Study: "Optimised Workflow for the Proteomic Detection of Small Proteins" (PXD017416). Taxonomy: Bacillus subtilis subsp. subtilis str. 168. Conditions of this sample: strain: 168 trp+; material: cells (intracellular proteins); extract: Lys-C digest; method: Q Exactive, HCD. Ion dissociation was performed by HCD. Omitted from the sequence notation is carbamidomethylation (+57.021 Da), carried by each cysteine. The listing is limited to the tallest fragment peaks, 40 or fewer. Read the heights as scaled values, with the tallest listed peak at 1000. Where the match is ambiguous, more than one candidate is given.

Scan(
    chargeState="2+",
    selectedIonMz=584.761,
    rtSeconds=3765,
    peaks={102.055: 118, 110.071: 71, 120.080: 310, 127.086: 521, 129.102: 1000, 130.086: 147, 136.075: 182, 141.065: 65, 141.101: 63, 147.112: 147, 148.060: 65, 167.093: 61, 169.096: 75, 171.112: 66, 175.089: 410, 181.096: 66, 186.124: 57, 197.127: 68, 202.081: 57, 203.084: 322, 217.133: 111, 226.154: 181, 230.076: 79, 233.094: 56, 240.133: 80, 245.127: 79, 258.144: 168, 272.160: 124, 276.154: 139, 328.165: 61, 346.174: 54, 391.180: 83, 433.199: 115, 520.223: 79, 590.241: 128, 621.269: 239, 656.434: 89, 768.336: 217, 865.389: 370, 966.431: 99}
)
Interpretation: AMTPFTEDEK
Probability correct: 99%
Also possible: nothing close
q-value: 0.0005 | From protein: Lactate utilization protein B (lutB, O07021) | Position in protein: 428-437 | Precursor neutral mass: 1167.507 Da
Annotation: {"129.102": "y1-H2O", "175.089": "a2", "865.389": "y7", "203.084": "b2", "120.080": "immonium F", "621.269": "y5", "768.336": "y6", "258.144": "y2-H2O", "130.086": "y1-NH3", "147.112": "y1", "276.154": "y2", "590.241": "PFTED internal", "102.055": "immonium E", "433.199": "y7 2+", "217.133": "PF-CO internal", "966.431": "y8", "391.180": "y3", "245.127": "PF internal", "520.223": "y4", "328.165": "TPF-H2O internal", "233.094": "MT internal", "346.174": "TPF internal"}